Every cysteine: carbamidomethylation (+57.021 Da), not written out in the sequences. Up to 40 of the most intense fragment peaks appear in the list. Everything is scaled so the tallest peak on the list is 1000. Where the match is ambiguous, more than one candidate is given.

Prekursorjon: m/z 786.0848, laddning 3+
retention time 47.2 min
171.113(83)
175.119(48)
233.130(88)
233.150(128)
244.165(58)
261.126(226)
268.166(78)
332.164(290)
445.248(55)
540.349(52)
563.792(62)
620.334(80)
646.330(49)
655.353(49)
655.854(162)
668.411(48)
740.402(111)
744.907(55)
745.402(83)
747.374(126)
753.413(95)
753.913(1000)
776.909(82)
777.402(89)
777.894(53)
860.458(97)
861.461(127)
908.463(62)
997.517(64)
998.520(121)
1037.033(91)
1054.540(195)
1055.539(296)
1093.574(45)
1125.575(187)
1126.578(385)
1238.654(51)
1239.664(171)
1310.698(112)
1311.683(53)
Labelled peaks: 171.11: b2+, 244.17: y2+, 540.35: y5+, 668.41: y7+, 908.46: y17++, 1037.03: y20++, 1093.57: y21++
Leading candidate: AVIGTVELAKEEM[+15.9949]TAEGAPKAPK
Posterior probability: 90%
Close rivals: n/a
Mods: oxidation on M13 | Chemical formula: C102H174N26O35S | Calculated mass: 2355.2356 Da | Share of listed intensity explained: 8% | Source protein: Eukaryotic elongation factor-1 B gamma (EEF1Bgamma, D7G6C4) | Species: Ectocarpus siliculosus | Observed mass: 2355.233 Da

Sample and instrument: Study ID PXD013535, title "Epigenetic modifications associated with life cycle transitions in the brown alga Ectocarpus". The sample derives from Ectocarpus siliculosus. Cleavage enzyme: trypsin. The spectra come from Q Exactive HF-X, and fragmentation was by HCD.